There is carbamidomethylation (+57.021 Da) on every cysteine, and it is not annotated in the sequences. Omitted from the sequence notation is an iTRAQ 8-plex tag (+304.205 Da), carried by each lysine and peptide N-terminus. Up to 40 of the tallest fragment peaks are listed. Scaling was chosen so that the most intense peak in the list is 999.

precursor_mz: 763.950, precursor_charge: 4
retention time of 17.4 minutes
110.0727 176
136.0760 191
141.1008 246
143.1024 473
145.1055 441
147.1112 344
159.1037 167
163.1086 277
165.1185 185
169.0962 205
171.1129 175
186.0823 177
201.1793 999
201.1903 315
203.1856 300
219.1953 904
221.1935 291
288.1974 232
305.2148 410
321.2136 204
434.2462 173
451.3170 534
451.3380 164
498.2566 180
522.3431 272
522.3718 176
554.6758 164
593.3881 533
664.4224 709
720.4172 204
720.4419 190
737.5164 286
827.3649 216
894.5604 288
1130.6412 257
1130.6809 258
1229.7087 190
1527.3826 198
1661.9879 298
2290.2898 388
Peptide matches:
1. KYTEVKPALTN(deam)MVAAAK - 0.65
2. KYTEVKPALTNMVAAAK with an M+1 precursor - 0.25
Ions assigned under the best match: 451.3170 y1+ | 593.3881 y3+ | 664.4224 y4+ | 737.5164 b1+ | 1130.6809 b4+ | 554.6758 b6+++ | 720.4419 b11+++ | 2290.2898 b12+ | 498.2566 int PALTN(deam) | 136.0760 Imm-Y

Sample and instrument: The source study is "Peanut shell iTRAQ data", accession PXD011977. The sample was prepared from Arachis hypogaea. Experimental condition: run type: fraction series; material: shell; extract: high-pH reversed-phase peptide fraction; itraq channels: mixed treatment conditions. Digestion of the proteins employed trypsin. The spectra were recorded on TripleTOF 5600.